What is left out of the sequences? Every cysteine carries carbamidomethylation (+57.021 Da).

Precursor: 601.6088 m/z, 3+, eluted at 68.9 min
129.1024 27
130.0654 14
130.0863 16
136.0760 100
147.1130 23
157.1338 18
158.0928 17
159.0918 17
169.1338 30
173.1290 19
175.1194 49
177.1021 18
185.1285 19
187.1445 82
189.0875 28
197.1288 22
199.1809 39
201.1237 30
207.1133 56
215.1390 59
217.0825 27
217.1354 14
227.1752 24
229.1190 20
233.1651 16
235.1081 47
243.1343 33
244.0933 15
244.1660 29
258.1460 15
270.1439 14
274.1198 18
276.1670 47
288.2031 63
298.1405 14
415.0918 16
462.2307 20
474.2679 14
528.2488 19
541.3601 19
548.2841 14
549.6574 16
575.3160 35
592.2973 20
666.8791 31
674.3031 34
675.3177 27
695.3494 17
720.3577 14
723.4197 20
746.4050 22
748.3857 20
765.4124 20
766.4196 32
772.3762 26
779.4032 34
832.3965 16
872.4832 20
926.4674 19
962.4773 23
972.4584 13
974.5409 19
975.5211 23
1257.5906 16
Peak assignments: {"175.12": "y1 +R", "276.17": "y2 +T", "528.25": "y4 +HD", "675.32": "y5 +F", "772.38": "y6 +P", "972.46": "y8 +AE", "158.09": "y1-NH3", "159.09": "immonium W"}
Proposed peptide: SAFMHWAAEPFHDTR
Probability: 0.75
Alternative assignments: anything else [0.25]
Neutral mass: 1801.805 Da

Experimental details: Proteins were proteolysed with trypsin. The fragments were produced by HCD.